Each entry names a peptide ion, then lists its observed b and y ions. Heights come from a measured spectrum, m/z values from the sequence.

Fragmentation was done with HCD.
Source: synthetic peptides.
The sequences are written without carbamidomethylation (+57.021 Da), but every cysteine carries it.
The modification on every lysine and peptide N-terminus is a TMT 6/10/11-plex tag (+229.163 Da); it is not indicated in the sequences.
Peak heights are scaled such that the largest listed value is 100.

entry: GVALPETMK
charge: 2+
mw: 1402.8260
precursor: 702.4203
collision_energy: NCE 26
x: [834.459, 570.381, 457.297, 1018.580, 386.260, 376.276, 608.364, 947.543, 796.477, 287.192, 507.316, 1028.565, 737.406, 897.524, 1117.649, 417.733]
y: [100, 80, 34, 20, 19, 15, 14, 14, 9, 6, 6, 5, 3, 3, 3, 2]
label: ["y5", "b4", "b3", "y7", "b2", "y1", "y3", "y6", "b6", "b1", "y2", "b8", "y4", "b7", "y8", "y5++"]

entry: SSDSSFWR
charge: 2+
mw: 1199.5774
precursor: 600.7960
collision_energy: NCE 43
x: [175.119, 519.261, 682.331, 693.325, 606.293, 317.202, 361.198, 840.394, 404.234, 595.299, 508.267, 884.390, 797.358]
y: [100, 63, 56, 54, 29, 18, 14, 14, 10, 6, 5, 5, 4]
label: ["y1", "b3", "y5", "b5", "b4", "b1", "y2", "b6", "b2", "y4", "y3", "y7", "y6"]

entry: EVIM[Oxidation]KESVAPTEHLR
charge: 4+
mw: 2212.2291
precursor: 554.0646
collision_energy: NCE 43
x: [458.281, 571.365, 752.405, 175.119, 554.305, 655.352, 359.213, 425.262, 538.333, 646.370, 376.706, 602.854, 823.442, 288.203, 695.904, 213.135, 718.401, 380.200, 922.510]
y: [100, 85, 82, 80, 65, 45, 44, 37, 32, 31, 26, 25, 16, 15, 7, 6, 6, 5, 4]
label: ["b2", "b3", "y6", "y1", "y4", "y5", "b1", "y3", "b5++", "b7++", "y6++", "b6++", "y7", "y2", "b8++", "y3++", "b4", "y10+++", "y8"]

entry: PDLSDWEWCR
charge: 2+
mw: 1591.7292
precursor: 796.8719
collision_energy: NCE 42
x: [442.250, 757.393, 175.119, 836.351, 521.229, 335.150, 555.334, 1151.494, 943.472, 642.366, 1072.515, 650.271, 951.378, 1038.410, 1418.625, 327.223, 1266.521]
y: [100, 68, 67, 50, 41, 19, 14, 13, 11, 10, 10, 6, 3, 3, 3, 2, 2]
label: ["b2", "b5", "y1", "y5", "y3", "y2", "b3", "y8", "b6", "b4", "b7", "y4", "y6", "y7", "b9", "b1", "y9"]

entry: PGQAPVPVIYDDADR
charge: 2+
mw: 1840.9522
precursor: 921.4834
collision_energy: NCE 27
x: [175.119, 583.340, 361.183, 476.210, 512.303, 779.461, 1259.627, 1063.505, 1366.757, 384.244, 975.582, 1330.664, 1481.784, 1667.848, 1088.667, 754.300, 867.384, 591.237, 680.393, 1251.730, 1458.722, 1515.744, 290.146]
y: [100, 94, 80, 74, 60, 54, 43, 22, 18, 16, 16, 16, 15, 15, 11, 7, 7, 5, 4, 4, 2, 2, 1]
label: ["y1", "b4", "y3", "y4", "b3", "b6", "y11", "y9", "b11", "b2", "b8", "y12", "b12", "b14", "b9", "y6", "y7", "y5", "b5", "b10", "y13", "y14", "y2"]

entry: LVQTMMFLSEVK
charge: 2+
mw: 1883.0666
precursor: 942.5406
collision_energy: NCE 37
x: [343.254, 376.276, 442.323, 933.510, 570.381, 691.419, 475.344, 802.469, 671.429, 1080.578, 804.503, 951.571, 1082.612, 604.387, 1193.662, 1213.652, 1314.700, 1442.758, 1541.827, 1280.694, 1409.737, 1508.805]
y: [100, 77, 68, 51, 49, 48, 45, 43, 39, 32, 28, 26, 25, 19, 19, 18, 16, 16, 12, 9, 8, 7]
label: ["b1", "y1", "b2", "b6", "b3", "y4", "y2", "b5", "b4", "b7", "y5", "y6", "y7", "y3", "b8", "y8", "y9", "y10", "y11", "b9", "b10", "b11"]

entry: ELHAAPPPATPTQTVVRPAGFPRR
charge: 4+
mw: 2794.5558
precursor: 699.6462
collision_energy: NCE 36
x: [751.430, 305.182, 680.393, 926.021, 650.034, 376.219, 340.700, 175.119, 974.547, 609.356, 791.452, 472.297, 682.385, 1023.074, 848.483, 359.213, 617.683, 877.495, 841.976, 424.745, 945.536, 800.453, 527.971, 822.455, 874.489, 331.220, 632.363, 692.402, 557.316, 561.653, 656.367, 742.926, 628.373, 821.444]
y: [100, 83, 76, 76, 69, 65, 61, 56, 48, 46, 35, 34, 27, 20, 18, 17, 14, 13, 11, 10, 10, 7, 6, 6, 6, 4, 4, 4, 3, 3, 3, 3, 1, 1]
label: ["b5", "b3++", "b4", "y17++", "y18+++", "b5++", "b4++", "y1", "y18++", "b3", "y14++", "b2", "y19+++", "y19++", "b6", "b1", "y17+++", "y16++", "y15++", "b6++", "b7", "y7", "y14+++", "b22+++", "b23+++", "y2", "y5", "y12++", "b9++", "y15+++", "b11++", "y13++", "y11++", "b14++"]

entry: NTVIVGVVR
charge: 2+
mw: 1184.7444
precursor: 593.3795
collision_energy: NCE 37
x: [813.503, 657.413, 175.119, 544.329, 912.572, 842.546, 756.482, 445.261, 344.213, 642.430, 741.498, 1011.640, 529.346, 430.277, 274.187, 373.256]
y: [100, 78, 68, 60, 41, 39, 34, 26, 24, 24, 21, 19, 14, 11, 6, 2]
label: ["b6", "b4", "y1", "b3", "b7", "y8", "b5", "b2", "b1", "y6", "y7", "b8", "y5", "y4", "y2", "y3"]

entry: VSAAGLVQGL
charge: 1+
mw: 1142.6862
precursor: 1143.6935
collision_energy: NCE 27
x: [827.519, 728.450, 955.577, 558.345, 1012.599, 615.366, 487.308, 329.239, 416.271, 815.462, 317.182, 657.393]
y: [100, 76, 66, 33, 22, 20, 18, 16, 11, 6, 3, 2]
label: ["b7", "b6", "b8", "b4", "b9", "b5", "b3", "b1", "b2", "y9", "y3", "y7"]

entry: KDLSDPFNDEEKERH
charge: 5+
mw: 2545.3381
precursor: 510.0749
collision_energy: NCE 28
x: [509.303, 643.320, 156.077, 557.829, 586.299, 351.731, 528.785, 716.855, 408.273, 451.789, 631.363, 399.743, 294.218, 688.385, 312.178, 765.381]
y: [100, 37, 35, 25, 14, 10, 10, 6, 5, 5, 5, 3, 2, 2, 1, 1]
label: ["b5++", "y8++", "y1", "b6++", "y7++", "b2++", "y6++", "y9++", "b3++", "b4++", "b7++", "y4++", "b1++", "b8++", "y2", "y10++"]